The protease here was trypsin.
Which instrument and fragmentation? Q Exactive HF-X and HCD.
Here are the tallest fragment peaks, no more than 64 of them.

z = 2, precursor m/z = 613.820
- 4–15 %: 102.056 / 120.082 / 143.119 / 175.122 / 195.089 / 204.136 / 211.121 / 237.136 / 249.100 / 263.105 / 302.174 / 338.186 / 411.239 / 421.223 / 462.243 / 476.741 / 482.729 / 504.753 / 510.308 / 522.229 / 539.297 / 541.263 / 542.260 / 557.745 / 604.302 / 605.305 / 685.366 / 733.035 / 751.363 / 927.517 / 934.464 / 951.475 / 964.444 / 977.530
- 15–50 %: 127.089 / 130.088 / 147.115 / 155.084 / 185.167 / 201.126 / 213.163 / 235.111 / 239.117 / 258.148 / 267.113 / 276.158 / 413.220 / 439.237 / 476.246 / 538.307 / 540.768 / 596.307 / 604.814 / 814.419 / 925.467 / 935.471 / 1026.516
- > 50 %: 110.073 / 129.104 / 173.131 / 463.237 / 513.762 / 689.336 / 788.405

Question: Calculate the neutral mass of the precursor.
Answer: Mass (neutral) 1225.625 Da, computed as (m/z − 1.00728) × 2.

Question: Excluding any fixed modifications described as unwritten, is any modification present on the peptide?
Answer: No modifications to list.

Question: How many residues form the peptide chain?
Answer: Length: 10 residues.

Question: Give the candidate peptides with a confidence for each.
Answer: SITHVFEHEK
Chance of being right: 99%

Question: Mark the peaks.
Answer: 102.056 imm(E); 110.073 imm(H); 120.082 imm(F); 129.104 y1-18; 130.088 y1-17; 147.115 y1; 173.131 a2; 201.126 b2; 211.121 TH-28 internal; 237.136 HV internal; 239.117 TH internal; 249.100 EH-18 internal; 258.148 y2-18; 267.113 EH internal; 276.158 y2; 302.174 b3; 338.186 THV internal; 411.239 a4; 413.220 y3; 421.223 b4-18; 439.237 b4; 463.237 y7^2; 476.246 b8^2; 504.753 y8-18^2; 510.308 a5; 513.762 y8^2; 538.307 b5; 540.768 b9^2; 542.260 y4; 604.814 prec-18^2; 605.305 prec-17^2; 689.336 y5; 788.405 y6; 814.419 b7; 925.467 y7; 951.475 b8; 1026.516 y8

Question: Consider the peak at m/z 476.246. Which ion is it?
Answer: The peak at m/z 476.246 belongs to b8^2, i.e. the first 8 residues (SITHVFEH), charge 2+.

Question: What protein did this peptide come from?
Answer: Peptidase M16 (CNY62_03405, A0A1D2KBB4, Brochothrix thermosphacta), residues 26 to 35 (not unique: other genes encoding it, 1).

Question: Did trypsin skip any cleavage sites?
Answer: It has none.